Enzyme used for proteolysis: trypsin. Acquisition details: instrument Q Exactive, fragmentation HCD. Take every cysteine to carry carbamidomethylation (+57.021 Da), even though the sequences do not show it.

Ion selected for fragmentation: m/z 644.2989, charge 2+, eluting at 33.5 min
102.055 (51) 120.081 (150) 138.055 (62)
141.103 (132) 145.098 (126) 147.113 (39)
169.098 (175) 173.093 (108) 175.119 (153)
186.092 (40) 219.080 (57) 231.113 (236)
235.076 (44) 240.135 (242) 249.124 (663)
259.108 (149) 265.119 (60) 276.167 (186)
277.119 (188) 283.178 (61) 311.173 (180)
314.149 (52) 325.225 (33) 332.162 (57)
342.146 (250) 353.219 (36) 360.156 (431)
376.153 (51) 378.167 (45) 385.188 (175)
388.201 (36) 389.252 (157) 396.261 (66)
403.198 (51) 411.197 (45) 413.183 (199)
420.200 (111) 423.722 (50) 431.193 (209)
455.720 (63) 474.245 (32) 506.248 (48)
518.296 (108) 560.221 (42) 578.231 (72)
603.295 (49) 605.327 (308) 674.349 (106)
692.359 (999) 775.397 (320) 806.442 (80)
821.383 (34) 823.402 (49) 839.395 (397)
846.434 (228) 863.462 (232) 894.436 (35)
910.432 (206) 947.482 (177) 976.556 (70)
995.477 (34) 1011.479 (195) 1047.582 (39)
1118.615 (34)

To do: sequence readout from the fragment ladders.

Precursor neutral mass is 1286.583 Da (m/z 644.2989, charge state 2+).

Beginning at water plus a proton (19.018), read the y ions from the C-terminus:
y1 175.119: +156.101 = R
y2 276.167: +101.048 = T
y3 389.252: +113.085 = L/I
y4 518.296: +129.044 = E
y5 605.327: +87.031 = S
y6 692.359: +87.032 = S
y7 839.395: +147.036 = M(+15.99)
y8 910.432: +71.037 = A
y9 1011.479: +101.047 = T
Final y -> MH+: 276.11 = a mass that would fit E + F

The b ladder begins at 1.007 (a proton) and is read from the N-terminus:
b2 277.119: +276.112 = a mass that would fit E + F
b3 378.167: +101.048 = T

The steps fix [gap 276.112]TAM(+15.99)SSELTR, where a mass stands for residues that they leave open. L is written for L/I.

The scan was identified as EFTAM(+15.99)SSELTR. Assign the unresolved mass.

EF weighs 276.111, for the gap of 276.112.
Its calculated mass is 1286.581 Da, and the precursor gives 1286.583.

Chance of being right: 0.99
Peak annotations:
175.12 y1
276.17 y2
389.25 y3
518.30 y4
605.33 y5
692.36 y6
839.40 y7
420.20 y7++
910.43 y8
455.72 y8++
1011.48 y9
506.25 y9++
277.12 b2
378.17 b3
674.35 y6-H2O
775.40 y7-CH4SO
821.38 y7-H2O
388.20 y7-CH4SO++
411.20 y7-H2O++
846.43 y8-CH4SO
423.72 y8-CH4SO++
947.48 y9-CH4SO
474.25 y9-CH4SO++
259.11 b2-H2O
360.16 b3-H2O
431.19 b4-H2O
578.23 b5-H2O
102.06 a1
249.12 a2
145.10 int(TA-CO)
173.09 int(TA)
219.08 int(AM(+15.99))
235.08 int(M(+15.99)S)
120.08 imm(F)